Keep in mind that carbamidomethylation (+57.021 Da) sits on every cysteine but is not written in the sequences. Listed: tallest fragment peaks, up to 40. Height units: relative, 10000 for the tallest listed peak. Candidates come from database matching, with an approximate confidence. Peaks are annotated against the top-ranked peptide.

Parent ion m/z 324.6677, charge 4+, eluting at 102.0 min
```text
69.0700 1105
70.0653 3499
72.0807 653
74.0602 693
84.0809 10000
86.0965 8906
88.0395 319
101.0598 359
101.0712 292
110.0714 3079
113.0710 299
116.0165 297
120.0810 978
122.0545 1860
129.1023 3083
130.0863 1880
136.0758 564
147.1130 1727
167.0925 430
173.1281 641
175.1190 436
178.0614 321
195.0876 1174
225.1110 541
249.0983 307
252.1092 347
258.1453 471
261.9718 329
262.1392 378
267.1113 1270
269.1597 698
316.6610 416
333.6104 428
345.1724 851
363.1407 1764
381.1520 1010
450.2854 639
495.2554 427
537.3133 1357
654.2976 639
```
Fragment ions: imm K-NH3 84.0809; imm L/I 86.0965; y1-H2O 129.1023; imm H 110.0714; y1-NH3 130.0863; b3-H2O 363.1407; y1 147.1130; b2 267.1113; GH internal 195.0876; b3 381.1520; y6^2 345.1724; y1^2 74.0602; imm Y 136.0758; y2-NH3 258.1453; GH-CO internal 167.0925; y4 495.2554; y5^2 316.6610; GHG internal 252.1092; b2-H2O 249.0983; imm Q 101.0712
Likeliest peptide: HENIIGHGYQK
Confidence in the match: firm
Other candidates: none in contention
Monoisotopic mass: 1294.6418 Da; Matched intensity: 71%; Bonds covered: 6 of 10; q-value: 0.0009; Neutral mass: 1294.642 Da

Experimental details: Conditions of this sample: organism: Helicobacter pylori. The digestion used trypsin.